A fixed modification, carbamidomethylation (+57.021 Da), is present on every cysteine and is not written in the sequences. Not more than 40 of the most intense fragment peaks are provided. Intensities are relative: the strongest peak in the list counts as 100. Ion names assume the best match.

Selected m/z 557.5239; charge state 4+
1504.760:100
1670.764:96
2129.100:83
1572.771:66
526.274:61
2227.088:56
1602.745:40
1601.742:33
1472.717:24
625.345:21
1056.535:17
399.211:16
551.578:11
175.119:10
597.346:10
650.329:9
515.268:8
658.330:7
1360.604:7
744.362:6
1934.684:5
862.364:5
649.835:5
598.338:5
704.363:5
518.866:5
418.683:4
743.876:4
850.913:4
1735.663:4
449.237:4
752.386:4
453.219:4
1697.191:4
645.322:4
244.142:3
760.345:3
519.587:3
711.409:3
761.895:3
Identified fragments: y13-H3PO4+ = 1504.760 | b5+ = 526.274 | precursor+ = 2227.088 | y13+ = 1602.745 | b14+ = 1601.742 | b13+ = 1472.717 | b6+ = 625.345 | y3+ = 399.211 | y1+ = 175.119 | a6+ = 597.346 | y12-H3PO4++ = 704.363 | b15++ = 850.913 | b14-H3PO4++ = 752.386 | b2+ = 244.142
Match: SRPANVPAQRS[Phospho]LDEVQHSR
Certainty: 99%
Modifications: phosphorylation on S11
Molecular formula: C88H148N33O33P
Error: +0.4 ppm
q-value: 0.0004

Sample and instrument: Sample origin: Carassius carassius. Proteolysis: trypsin. The mass spectrometer used for acquisition was Q Exactive.